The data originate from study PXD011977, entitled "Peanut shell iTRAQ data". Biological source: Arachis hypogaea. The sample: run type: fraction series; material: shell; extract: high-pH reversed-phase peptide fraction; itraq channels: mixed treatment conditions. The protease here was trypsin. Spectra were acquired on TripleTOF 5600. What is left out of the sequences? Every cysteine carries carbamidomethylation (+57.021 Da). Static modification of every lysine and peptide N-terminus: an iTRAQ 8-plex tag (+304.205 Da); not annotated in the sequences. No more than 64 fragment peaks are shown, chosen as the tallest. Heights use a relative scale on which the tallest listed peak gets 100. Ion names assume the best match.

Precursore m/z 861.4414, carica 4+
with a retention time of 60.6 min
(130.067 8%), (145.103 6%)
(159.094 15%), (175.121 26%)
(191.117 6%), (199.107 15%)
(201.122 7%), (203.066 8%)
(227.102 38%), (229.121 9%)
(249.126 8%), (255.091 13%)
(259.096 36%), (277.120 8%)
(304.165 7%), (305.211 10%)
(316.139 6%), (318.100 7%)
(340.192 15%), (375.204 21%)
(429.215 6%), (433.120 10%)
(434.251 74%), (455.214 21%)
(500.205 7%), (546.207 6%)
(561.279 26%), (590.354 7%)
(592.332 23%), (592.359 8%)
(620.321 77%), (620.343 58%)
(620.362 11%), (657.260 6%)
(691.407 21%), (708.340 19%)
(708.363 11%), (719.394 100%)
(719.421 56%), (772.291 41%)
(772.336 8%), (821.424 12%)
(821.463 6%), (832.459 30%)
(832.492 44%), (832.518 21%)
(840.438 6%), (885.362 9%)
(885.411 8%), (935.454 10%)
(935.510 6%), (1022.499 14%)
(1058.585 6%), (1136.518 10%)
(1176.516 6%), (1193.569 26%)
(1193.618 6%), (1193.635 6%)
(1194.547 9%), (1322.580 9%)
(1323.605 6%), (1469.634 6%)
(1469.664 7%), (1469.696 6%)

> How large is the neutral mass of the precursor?
3441.736 Da. Working: subtract the proton mass 1.00728 from the m/z, then multiply by 4.

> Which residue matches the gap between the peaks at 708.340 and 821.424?
Difference 113.084, in line with leucine or isoleucine (L/I) (residue mass 113.084).

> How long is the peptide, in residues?
Length: 27 residues.

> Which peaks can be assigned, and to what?
- 175.121: y(1) +R
- 304.165: y(2) +E
- 375.204: y(3) +A
- 561.279: y(4) +W
- 708.340: y(5) +F
- 821.424: y(6) +L
- 1022.499: y(8) +SN
- 1193.569: y(10) +GN
- 1469.696: y(12) +FE
- 1136.518: y(20) 2+
- 434.251: b(1) +E
- 620.343: b(2) +W
- 719.394: b(3) +V
- 832.492: b(4) +L
- 1058.585: b(6) +PE
- 592.332: a(2)
- 691.407: a(3)
- 199.107: int PE-CO
- 201.122: int ID-CO
- 203.066: int DS
- 227.102: int PE
- 229.121: int ID
- 249.126: int FE-CO
- 277.120: int FE
- 433.120: int DSDD
- 455.214: int PEID
- 159.094: W immonium
- 305.211: intact tag

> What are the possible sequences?
EWVLPEIDSDDIVSAFEGNSNLFWAER (confident, 99%)

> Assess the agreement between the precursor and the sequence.
The theoretical m/z is 861.4241, which gives an error of +20.1 ppm.

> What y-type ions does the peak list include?
y1, y2, y3, y4, y5, y6, y8, y10, y12 and y20.

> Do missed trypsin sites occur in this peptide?
Zero missed sites.